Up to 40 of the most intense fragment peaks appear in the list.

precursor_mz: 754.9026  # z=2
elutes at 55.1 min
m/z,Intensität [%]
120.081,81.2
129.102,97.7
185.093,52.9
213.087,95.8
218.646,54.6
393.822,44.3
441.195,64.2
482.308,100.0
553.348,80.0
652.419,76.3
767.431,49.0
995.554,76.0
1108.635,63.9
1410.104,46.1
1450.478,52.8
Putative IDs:
1. TSPDLDLDVAPIPR (0.90)
Molecular formula: C66H109N17O23 | Theoretical neutral mass: 1507.7882 Da | Precursor mass error: +1.6 ppm | Intensity explained: 64% | Bond coverage: 6 of 13
Peak labels: 185.093 internal SP | 213.087 internal PD | 441.195 internal PDLD | 482.308 y(4) | 553.348 y(5) | 652.419 y(6) | 767.431 y(7) | 995.554 y(9) | 1108.635 y(10)

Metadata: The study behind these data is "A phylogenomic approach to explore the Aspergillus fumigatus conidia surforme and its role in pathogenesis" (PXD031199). Experimental condition: material: conidial surface peptides (trypsin shaving); medium: potato dextrose agar. Protein cleavage by trypsin. Spectra from Q Exactive HF.